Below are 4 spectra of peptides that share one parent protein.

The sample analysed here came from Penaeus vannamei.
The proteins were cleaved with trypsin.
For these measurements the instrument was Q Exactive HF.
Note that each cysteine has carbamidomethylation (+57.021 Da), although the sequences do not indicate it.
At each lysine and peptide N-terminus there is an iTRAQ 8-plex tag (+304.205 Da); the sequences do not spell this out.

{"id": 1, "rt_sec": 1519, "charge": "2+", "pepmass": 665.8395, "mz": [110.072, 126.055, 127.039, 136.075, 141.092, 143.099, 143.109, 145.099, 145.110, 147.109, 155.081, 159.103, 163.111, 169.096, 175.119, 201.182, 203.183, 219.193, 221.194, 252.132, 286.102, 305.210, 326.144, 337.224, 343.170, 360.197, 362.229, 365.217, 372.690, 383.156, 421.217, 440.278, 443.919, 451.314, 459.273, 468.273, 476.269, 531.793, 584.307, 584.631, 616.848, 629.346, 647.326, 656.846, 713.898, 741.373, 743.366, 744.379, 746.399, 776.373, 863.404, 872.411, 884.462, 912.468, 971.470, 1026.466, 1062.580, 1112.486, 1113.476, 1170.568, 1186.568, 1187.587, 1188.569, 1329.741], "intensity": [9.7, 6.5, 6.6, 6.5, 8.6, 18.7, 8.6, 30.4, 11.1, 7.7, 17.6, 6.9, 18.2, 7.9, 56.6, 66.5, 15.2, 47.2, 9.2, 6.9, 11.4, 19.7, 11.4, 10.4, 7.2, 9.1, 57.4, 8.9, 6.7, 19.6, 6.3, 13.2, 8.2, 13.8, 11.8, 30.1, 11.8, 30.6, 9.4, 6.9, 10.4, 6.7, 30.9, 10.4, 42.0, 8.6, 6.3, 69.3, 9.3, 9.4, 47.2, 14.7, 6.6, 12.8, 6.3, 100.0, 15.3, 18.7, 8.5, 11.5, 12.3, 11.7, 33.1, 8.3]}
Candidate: YSEGMVGQR, probability 99%
Explained peaks:
  136.08 Y immonium
  175.12 y1
  305.21 intact tag
  343.17 y3-17
  360.20 y3
  440.28 a1
  459.27 y4
  468.27 b1
  647.33 y6
  656.85 precursor-18^2
  741.37 b4
  776.37 y7
  863.40 y8
  872.41 b5
  971.47 b6

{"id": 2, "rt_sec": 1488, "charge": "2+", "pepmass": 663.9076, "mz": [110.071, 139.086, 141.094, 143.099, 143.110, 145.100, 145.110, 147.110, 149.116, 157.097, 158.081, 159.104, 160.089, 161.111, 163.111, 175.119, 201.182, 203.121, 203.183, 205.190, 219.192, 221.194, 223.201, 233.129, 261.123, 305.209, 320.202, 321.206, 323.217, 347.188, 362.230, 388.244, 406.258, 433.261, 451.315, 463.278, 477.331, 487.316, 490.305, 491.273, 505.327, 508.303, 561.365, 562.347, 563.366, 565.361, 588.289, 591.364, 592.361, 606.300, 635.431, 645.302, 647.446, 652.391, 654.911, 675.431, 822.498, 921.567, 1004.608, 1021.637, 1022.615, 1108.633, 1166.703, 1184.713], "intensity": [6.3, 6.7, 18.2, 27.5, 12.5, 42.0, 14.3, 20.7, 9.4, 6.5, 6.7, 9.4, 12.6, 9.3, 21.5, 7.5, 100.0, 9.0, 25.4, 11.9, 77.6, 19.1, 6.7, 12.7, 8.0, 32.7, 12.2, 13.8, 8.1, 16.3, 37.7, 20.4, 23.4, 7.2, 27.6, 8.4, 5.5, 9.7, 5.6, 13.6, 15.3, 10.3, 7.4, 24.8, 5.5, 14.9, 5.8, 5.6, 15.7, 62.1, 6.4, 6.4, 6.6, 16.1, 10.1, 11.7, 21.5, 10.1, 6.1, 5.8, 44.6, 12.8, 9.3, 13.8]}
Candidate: TVGLSGGK, probability 90%
Explained peaks:
  305.21 intact tag
  406.26 b1
  451.32 y1
  477.33 a2
  487.32 b2-18
  505.33 b2
  562.35 b3
  565.36 y3
  652.39 y4
  654.91 precursor-18^2
  675.43 b4
  822.50 y6
  921.57 y7

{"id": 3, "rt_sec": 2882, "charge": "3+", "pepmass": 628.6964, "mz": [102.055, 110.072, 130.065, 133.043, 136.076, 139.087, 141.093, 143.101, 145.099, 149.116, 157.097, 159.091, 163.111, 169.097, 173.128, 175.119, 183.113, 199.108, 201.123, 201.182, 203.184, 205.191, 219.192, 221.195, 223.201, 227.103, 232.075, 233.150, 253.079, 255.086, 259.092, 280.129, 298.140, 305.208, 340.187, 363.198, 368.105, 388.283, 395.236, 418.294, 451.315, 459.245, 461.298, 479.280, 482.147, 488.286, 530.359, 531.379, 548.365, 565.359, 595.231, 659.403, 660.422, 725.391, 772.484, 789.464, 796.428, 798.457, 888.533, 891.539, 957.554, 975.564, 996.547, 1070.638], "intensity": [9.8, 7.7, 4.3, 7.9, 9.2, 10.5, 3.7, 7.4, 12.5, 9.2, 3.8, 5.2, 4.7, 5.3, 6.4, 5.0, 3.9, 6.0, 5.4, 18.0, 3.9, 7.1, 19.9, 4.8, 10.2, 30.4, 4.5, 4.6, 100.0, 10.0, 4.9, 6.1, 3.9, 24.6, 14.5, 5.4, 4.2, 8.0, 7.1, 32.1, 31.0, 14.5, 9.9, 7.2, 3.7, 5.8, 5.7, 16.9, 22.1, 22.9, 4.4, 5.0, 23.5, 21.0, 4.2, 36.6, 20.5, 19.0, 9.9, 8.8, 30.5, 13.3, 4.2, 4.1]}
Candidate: ILEEVSIACNK, probability 99%
Explained peaks:
  102.06 E immonium
  133.04 C(cam) immonium
  363.20 y3^2
  418.29 b1
  451.32 y1
  531.38 b2
  565.36 y2
  660.42 b3
  725.39 y3
  789.46 b4
  796.43 y4
  888.53 b5
  957.55 b6-18
  975.56 b6
  996.55 y6
  1070.64 b7-18

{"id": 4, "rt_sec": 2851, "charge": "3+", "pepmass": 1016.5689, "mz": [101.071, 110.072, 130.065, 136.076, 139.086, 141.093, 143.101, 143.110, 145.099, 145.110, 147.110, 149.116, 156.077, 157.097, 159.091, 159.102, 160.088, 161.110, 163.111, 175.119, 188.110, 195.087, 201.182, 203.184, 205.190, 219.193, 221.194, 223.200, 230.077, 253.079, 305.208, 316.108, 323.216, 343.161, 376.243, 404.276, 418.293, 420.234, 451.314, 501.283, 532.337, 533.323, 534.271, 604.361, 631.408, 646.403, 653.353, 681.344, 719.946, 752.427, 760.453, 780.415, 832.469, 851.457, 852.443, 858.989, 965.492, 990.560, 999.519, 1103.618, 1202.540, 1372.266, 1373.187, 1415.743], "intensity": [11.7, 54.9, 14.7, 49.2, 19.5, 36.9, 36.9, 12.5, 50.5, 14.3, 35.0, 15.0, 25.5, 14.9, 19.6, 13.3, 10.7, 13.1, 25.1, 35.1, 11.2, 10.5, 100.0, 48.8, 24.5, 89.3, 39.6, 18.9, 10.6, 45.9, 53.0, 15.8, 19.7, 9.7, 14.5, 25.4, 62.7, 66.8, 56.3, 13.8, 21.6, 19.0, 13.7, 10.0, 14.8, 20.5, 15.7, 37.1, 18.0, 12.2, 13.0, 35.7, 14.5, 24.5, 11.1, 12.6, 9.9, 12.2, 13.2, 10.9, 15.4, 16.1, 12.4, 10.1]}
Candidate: INVETELIDYDKLQENAK, probability 99%
Explained peaks:
  101.07 Q immonium
  136.08 Y immonium
  418.29 b1
  451.31 y1
  532.34 b2
  631.41 b3
  719.95 y7^2
  760.45 b4
  858.99 y9^2
  990.56 b6
  1103.62 b7

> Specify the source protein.
Serine hydroxymethyltransferase (C7M84_015982, A0A3R7QFR9).

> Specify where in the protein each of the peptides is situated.
YSEGMVGQR (83-91), INVETELIDYDKLQENAK (184-201), TVGLSGGK (374-381), ILEEVSIACNK (385-395).

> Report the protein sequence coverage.
The peptides cover 46 of the 792 residues, i.e. 6%.